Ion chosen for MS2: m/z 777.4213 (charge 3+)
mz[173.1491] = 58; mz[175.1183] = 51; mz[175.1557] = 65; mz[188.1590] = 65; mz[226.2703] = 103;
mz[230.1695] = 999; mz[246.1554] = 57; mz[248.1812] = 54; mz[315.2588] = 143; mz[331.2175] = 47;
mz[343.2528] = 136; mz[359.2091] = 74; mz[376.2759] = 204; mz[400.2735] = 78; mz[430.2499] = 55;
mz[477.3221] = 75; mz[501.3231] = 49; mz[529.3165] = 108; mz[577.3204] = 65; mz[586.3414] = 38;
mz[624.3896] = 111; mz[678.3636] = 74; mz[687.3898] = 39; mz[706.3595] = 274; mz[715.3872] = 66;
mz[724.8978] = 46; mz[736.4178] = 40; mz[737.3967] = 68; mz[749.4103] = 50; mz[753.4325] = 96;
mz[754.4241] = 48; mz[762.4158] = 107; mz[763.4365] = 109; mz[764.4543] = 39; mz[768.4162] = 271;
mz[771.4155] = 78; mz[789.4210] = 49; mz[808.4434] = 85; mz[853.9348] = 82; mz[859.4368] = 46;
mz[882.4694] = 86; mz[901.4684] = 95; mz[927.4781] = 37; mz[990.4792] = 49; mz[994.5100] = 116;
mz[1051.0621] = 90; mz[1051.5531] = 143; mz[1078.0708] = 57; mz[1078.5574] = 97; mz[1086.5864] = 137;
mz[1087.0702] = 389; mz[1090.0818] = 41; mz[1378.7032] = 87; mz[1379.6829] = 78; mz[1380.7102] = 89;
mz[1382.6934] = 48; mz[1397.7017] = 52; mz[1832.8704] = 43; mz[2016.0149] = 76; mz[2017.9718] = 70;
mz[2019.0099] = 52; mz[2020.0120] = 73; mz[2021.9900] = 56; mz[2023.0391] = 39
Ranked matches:
#1 (tmt)-LGEGEGSMTK(tmt)EEFTK(tmt) [99%]
Precursor error: -1.0 ppm; Share of listed intensity explained: 46%; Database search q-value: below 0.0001; Protein match: Sorting nexin-6 (SNX6, Q9UNH7); Residues: 110-124; Measured neutral mass: 2329.242 Da; Order not shown by the fragments: G6-S7, T9-K10
Ions assigned:
mz[173.1491] = 58 = n/a; mz[175.1183] = 51 = n/a; mz[175.1557] = 65 = n/a; mz[188.1590] = 65 = n/a; mz[226.2703] = 103 = n/a;
mz[230.1695] = 999 = intact tag; mz[246.1554] = 57 = n/a; mz[248.1812] = 54 = n/a; mz[315.2588] = 143 = a1; mz[331.2175] = 47 = n/a;
mz[343.2528] = 136 = b1; mz[359.2091] = 74 = n/a; mz[376.2759] = 204 = y1; mz[400.2735] = 78 = b2; mz[430.2499] = 55 = n/a;
mz[477.3221] = 75 = y2; mz[501.3231] = 49 = a3; mz[529.3165] = 108 = b3; mz[577.3204] = 65 = n/a; mz[586.3414] = 38 = b4;
mz[624.3896] = 111 = y3; mz[678.3636] = 74 = n/a; mz[687.3898] = 39 = a5; mz[706.3595] = 274 = n/a; mz[715.3872] = 66 = b5;
mz[724.8978] = 46 = b10 2+; mz[736.4178] = 40 = y8 2+; mz[737.3967] = 68 = n/a; mz[749.4103] = 50 = n/a; mz[753.4325] = 96 = y4;
mz[754.4241] = 48 = n/a; mz[762.4158] = 107 = n/a; mz[763.4365] = 109 = n/a; mz[764.4543] = 39 = n/a; mz[768.4162] = 271 = n/a;
mz[771.4155] = 78 = p-H2O 3+; mz[789.4210] = 49 = b11 2+; mz[808.4434] = 85 = y10 2+; mz[853.9348] = 82 = b12 2+; mz[859.4368] = 46 = b7;
mz[882.4694] = 86 = y5; mz[901.4684] = 95 = y12 2+; mz[927.4781] = 37 = b13 2+; mz[990.4792] = 49 = b8; mz[994.5100] = 116 = y14 2+;
mz[1051.0621] = 90 = n/a; mz[1051.5531] = 143 = n/a; mz[1078.0708] = 57 = n/a; mz[1078.5574] = 97 = n/a; mz[1086.5864] = 137 = n/a;
mz[1087.0702] = 389 = n/a; mz[1090.0818] = 41 = n/a; mz[1378.7032] = 87 = n/a; mz[1379.6829] = 78 = n/a; mz[1380.7102] = 89 = n/a;
mz[1382.6934] = 48 = n/a; mz[1397.7017] = 52 = n/a; mz[1832.8704] = 43 = n/a; mz[2016.0149] = 76 = n/a; mz[2017.9718] = 70 = n/a;
mz[2019.0099] = 52 = n/a; mz[2020.0120] = 73 = n/a; mz[2021.9900] = 56 = n/a; mz[2023.0391] = 39 = n/a

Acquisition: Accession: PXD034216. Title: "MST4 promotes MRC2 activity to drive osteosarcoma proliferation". The sample under study is from Homo sapiens. Recorded for this sample: strain: SaOS-2; material: osteosarcoma cells; tmt mix: MST4 overexpression and empty vector control, three replicates each. The proteins underwent trypsin digestion. MS2 spectra: HCD, acquired on Orbitrap Fusion.